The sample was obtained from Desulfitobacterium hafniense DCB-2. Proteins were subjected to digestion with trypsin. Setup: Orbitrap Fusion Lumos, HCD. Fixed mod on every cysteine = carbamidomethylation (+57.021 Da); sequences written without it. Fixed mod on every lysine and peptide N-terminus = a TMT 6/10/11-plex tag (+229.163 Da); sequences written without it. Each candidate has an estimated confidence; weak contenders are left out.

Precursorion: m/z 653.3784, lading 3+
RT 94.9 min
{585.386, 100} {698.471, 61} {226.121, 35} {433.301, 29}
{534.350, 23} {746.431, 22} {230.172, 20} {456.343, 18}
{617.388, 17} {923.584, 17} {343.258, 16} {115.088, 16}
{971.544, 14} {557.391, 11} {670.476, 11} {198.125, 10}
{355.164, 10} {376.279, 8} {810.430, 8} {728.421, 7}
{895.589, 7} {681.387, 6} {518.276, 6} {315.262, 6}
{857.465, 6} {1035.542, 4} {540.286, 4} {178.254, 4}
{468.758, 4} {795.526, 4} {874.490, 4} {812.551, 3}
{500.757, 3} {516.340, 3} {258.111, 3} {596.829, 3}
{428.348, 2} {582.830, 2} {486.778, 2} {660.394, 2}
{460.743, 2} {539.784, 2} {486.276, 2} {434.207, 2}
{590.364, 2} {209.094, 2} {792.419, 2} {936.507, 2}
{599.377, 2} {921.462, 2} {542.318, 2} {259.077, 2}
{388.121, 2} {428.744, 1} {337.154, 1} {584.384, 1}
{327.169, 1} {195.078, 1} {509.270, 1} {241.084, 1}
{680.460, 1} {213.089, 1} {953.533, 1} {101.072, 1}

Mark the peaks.
101.072 [immonium Q], 198.125 [internal-PQ-28], 226.121 [internal-PQ], 230.172 [cleaved tag], 258.111 [internal-QE], 315.262 [a1], 337.154 [internal-PQE-18], 343.258 [b1], 355.164 [internal-PQE], 376.279 [y1], 428.348 [a2], 433.301 [y2], 456.343 [b2], 460.743 [y6-18^2], 486.276 [y7-64^2], 486.778 [y7-64^2+i], 509.270 [y7-18^2], 516.340 [y3-18], 518.276 [y7^2], 534.350 [y3], 557.391 [a3], 585.386 [b3], 617.388 [y4-64], 670.476 [a4], 680.460 [b4-18], 681.387 [y4], 698.471 [b4], 746.431 [y5-64], 792.419 [y5-18], 795.526 [b5], 810.430 [y5], 874.490 [y6-64], 895.589 [a6], 921.462 [y6-17], 923.584 [b6], 971.544 [y7-64], 1035.542 [y7]

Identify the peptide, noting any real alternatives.
LLEIPQPQEM[Oxidation]TGK
Match confidence: almost certain

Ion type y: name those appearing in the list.
y1, y2, y3, y4, y5 and y7.

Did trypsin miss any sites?
No site was missed.

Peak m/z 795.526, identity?
The peak at m/z 795.526 belongs to b5, i.e. the first 5 residues (LLEIP), charge 1+.